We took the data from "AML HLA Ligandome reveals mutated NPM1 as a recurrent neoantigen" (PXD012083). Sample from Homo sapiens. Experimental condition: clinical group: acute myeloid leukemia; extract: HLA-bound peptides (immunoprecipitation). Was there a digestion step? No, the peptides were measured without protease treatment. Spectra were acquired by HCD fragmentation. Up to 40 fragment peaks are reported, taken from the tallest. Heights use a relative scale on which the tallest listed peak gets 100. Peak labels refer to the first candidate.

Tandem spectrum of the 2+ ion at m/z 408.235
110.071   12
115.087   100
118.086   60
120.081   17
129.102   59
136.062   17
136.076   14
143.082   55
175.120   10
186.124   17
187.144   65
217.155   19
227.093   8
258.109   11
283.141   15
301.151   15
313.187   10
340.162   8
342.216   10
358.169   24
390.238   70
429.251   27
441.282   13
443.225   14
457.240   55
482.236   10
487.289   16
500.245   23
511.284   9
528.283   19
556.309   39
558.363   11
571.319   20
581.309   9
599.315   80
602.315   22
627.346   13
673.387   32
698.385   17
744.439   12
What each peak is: 118.086 y1 +V, 217.155 y2 +V, 558.363 y6, 673.387 y7 +D, 143.082 b2 +AA, 258.109 b3 +D, 443.225 b5 +GK, 500.245 b6 +G, 599.315 b7 +V, 698.385 b8 +V, 482.236 b6-H2O, 581.309 b7-H2O, 115.087 a2, 571.319 a7, 186.124 internal-GK, 301.151 internal-DGK, 342.216 internal-GKGV
Best hit: AADGKGVVV
Reliability: secure, 99%
Formula: C35H62N10O12
Share of listed intensity explained: 48%
Cleavages seen: 6 of 8
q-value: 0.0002
Taxon: Homo sapiens
Measured neutral mass: 814.455 Da
Stretches of unproven order: G4-K5